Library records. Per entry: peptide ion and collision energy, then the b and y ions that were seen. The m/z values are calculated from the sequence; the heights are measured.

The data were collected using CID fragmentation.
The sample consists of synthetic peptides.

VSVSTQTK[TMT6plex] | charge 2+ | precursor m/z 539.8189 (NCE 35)
"477.323","100" "y2"
"376.276","65" "y1"
"446.769","58" "y6^2"
"605.382","56" "y3"
"793.462","52" "y5"
"602.314","30" "b6"
"706.430","25" "y4"
"490.285","19" "y7^2"
"373.208","16" "b4"
"474.256","16" "b5"
"703.362","14" "b7"
"397.234","12" "y5^2"
"353.718","9" "y4^2"
"286.176","6" "b3"
"187.108","2" "b2"
"892.530","1" "y6"

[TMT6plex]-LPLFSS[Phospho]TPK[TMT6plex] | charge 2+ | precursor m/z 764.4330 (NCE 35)
"343.254","100" "b1"
"473.328","87" "y2"
"700.460","83" "b4"
"574.376","52" "y3"
"1185.612","52" "y8"
"376.276","43" "y1"
"1088.559","42" "y7"
"553.391","20" "b3"
"1055.538","13" "b7"
"1152.590","13" "b8"
"593.310","11" "y8^2"
"741.375","11" "y4"
"787.492","11" "b5"
"975.475","9" "y6"
"828.407","7" "y5"
"544.783","6" "y7^2"
"954.490","6" "b6"
"414.707","3" "y5^2"
"440.307","2" "b2"

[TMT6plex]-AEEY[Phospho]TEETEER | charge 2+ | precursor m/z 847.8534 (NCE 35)
"1161.455","100" "b7"
"1032.412","83" "b6"
"534.252","72" "y4"
"663.294","52" "y5"
"304.162","51" "y2"
"1520.588","51" "b10"
"430.250","47" "b2"
"1391.545","40" "b9"
"1136.414","37" "y8"
"559.292","34" "b3"
"802.322","27" "b4"
"1265.457","22" "y9"
"301.207","19" "b1"
"903.370","19" "b5"
"792.337","18" "y6"
"893.385","15" "y7"
"433.204","11" "y3"
"1262.503","7" "b8"
"1394.500","4" "y10"

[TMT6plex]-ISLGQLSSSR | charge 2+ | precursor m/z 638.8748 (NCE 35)
"934.495","100" "y9"
"728.450","47" "b5"
"734.379","35" "y7"
"343.254","30" "b1"
"841.534","28" "b6"
"430.286","23" "b2"
"847.463","21" "y8"
"543.370","19" "b3"
"928.567","19" "b7"
"600.392","16" "b4"
"1102.631","10" "b9"
"436.215","8" "y4"
"549.299","8" "y5"
"1015.599","7" "b8"
"677.358","4" "y6"
"349.183","3" "y3"
"262.151","2" "y2"